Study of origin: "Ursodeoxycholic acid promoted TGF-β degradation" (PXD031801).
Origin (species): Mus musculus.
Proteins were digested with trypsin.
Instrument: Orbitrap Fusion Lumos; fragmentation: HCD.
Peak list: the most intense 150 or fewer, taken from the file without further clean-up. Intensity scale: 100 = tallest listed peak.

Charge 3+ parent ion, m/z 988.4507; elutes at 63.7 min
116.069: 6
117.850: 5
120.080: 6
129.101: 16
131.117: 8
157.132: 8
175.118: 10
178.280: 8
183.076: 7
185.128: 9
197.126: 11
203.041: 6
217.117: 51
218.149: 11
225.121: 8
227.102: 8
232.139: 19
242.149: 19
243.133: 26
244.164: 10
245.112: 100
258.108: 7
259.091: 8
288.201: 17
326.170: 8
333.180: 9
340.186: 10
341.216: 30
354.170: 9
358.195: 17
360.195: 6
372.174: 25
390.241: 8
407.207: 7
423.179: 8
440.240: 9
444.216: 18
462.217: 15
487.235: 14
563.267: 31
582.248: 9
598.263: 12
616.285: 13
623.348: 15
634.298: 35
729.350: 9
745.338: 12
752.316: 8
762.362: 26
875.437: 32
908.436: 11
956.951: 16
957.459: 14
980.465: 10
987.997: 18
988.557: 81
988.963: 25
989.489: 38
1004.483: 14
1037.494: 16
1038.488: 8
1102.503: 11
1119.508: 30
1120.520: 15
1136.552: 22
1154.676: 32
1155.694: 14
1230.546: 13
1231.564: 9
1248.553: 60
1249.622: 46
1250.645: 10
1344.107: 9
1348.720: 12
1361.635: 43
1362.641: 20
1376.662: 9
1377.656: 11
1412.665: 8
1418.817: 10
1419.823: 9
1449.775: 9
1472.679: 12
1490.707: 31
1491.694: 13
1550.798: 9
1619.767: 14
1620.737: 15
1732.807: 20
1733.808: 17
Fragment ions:
129.101	y1-H2O
218.149	y2
258.108	b2
333.180	y3
372.174	int(LEE)
444.216	y4-H2O
462.217	y4
563.267	y5
616.285	b10++
634.298	y6
745.338	y7-NH3
762.362	y7
875.437	y8
980.465	b16++
1004.483	y9
1102.503	y10-NH3
1119.508	y10
1120.520	y10 isotope
1230.546	y11-H2O
1231.564	b10
1248.553	y11
1361.635	y12
1362.641	y12 isotope
1472.679	y13-H2O
1490.707	y13
1732.807	y15
1733.808	y15 isotope
Match: EQQVEEMKTQLEELEDELQATEDAK
Certainty: 90%
Competing matches: nothing close
Formula: C122H199N31O52S; Calculated monoisotopic mass: 2962.3601 Da; Intensity explained: 36%; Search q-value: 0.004; Protein: Myosin-9 (Myh9, Q8VDD5); Protein positions: 1531-1555; Protein's organism: Mus musculus; Measured neutral mass: 2962.330 Da